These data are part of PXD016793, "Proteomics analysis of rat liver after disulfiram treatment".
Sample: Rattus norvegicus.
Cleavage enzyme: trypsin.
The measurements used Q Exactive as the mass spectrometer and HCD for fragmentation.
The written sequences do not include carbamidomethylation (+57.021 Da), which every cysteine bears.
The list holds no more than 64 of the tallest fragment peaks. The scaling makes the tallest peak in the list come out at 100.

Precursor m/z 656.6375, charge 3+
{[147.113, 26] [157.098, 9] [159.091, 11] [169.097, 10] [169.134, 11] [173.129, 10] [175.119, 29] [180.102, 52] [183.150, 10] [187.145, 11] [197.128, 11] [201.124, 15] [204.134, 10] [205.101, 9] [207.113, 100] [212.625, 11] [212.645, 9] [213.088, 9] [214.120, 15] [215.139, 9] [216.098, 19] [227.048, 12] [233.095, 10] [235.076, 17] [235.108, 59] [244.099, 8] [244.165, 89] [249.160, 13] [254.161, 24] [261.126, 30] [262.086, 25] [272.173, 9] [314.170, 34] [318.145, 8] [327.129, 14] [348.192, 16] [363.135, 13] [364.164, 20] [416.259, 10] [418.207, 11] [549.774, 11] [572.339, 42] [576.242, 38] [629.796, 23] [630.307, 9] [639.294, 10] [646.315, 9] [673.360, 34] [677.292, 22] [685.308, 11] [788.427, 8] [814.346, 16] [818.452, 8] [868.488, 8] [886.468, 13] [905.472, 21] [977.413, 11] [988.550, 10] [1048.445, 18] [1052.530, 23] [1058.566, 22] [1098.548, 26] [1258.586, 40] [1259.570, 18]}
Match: AYLM[Oxidation]SQPLAYHTPDCGK (confidence 0.99)
Mods: oxidation on M4
Monoisotopic mass: 1966.8917 Da
Precursor mass error: -0.5 ppm
Bond coverage: 11 of 16
Order not fixed by the main ion series: A1-Y2, M4-Q6, P7-L8, P13-D14
Fragment assignments:
147.113	y1+
204.134	y2+
207.113	a2+
235.108	b2+
348.192	b3+
363.135	internal M[Oxidation]SQ
364.164	y3+
576.242	y5+
629.796	y11++
646.315	b11++
677.292	y6+
685.308	y12-NH3++
814.346	y7+
977.413	y8+
1048.445	y9+
1258.586	y11+